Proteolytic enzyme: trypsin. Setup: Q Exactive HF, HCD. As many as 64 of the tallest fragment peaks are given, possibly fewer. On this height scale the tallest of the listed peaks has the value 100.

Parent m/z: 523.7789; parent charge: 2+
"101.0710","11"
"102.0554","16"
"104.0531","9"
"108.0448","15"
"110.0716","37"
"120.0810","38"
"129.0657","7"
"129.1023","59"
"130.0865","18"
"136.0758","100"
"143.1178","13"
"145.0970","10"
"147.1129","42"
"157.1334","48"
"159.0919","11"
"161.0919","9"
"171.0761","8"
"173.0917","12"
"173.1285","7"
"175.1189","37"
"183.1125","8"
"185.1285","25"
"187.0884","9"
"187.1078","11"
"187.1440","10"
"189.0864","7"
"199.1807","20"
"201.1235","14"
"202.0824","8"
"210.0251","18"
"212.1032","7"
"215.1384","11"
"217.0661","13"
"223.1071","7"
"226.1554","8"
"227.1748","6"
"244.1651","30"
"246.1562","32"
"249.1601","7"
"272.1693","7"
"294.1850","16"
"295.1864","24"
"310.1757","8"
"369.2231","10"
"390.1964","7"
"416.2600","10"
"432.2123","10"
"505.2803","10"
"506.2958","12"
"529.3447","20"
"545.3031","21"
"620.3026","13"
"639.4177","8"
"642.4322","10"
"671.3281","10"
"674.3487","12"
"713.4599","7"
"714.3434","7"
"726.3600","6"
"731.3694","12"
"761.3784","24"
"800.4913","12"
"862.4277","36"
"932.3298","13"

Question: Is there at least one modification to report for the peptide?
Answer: Yes. On the peptide: deamidation on N8.

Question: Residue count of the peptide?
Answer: 10 residues in total.

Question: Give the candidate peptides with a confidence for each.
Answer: ALTSELAN(deam)AR
Estimated probability: 0.95
Also possible: none

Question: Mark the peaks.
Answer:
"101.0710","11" unassigned
"102.0554","16" Imm-E
"104.0531","9" unassigned
"108.0448","15" unassigned
"110.0716","37" unassigned
"120.0810","38" unassigned
"129.0657","7" unassigned
"129.1023","59" unassigned
"130.0865","18" unassigned
"136.0758","100" unassigned
"143.1178","13" unassigned
"145.0970","10" unassigned
"147.1129","42" unassigned
"157.1334","48" a2
"159.0919","11" unassigned
"161.0919","9" unassigned
"171.0761","8" unassigned
"173.0917","12" unassigned
"173.1285","7" unassigned
"175.1189","37" y1
"183.1125","8" unassigned
"185.1285","25" b2
"187.0884","9" unassigned
"187.1078","11" unassigned
"187.1440","10" unassigned
"189.0864","7" unassigned
"199.1807","20" unassigned
"201.1235","14" unassigned
"202.0824","8" unassigned
"210.0251","18" unassigned
"212.1032","7" unassigned
"215.1384","11" unassigned
"217.0661","13" unassigned
"223.1071","7" unassigned
"226.1554","8" unassigned
"227.1748","6" unassigned
"244.1651","30" unassigned
"246.1562","32" y2
"249.1601","7" unassigned
"272.1693","7" unassigned
"294.1850","16" unassigned
"295.1864","24" unassigned
"310.1757","8" unassigned
"369.2231","10" unassigned
"390.1964","7" unassigned
"416.2600","10" unassigned
"432.2123","10" unassigned
"505.2803","10" unassigned
"506.2958","12" unassigned
"529.3447","20" unassigned
"545.3031","21" y5
"620.3026","13" unassigned
"639.4177","8" unassigned
"642.4322","10" unassigned
"671.3281","10" unassigned
"674.3487","12" y6
"713.4599","7" unassigned
"714.3434","7" unassigned
"726.3600","6" unassigned
"731.3694","12" unassigned
"761.3784","24" y7
"800.4913","12" unassigned
"862.4277","36" y8
"932.3298","13" unassigned

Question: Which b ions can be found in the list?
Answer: b2.

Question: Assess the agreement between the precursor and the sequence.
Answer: The mass error is +2.7 ppm, as the calculated m/z is 523.7775.

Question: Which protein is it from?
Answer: Moesin (MSN, P26038), residues 524 to 533.

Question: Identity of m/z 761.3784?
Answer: The signal at m/z 761.3784 is annotated y7: the last 7 residues (SELANAR), charge 1+.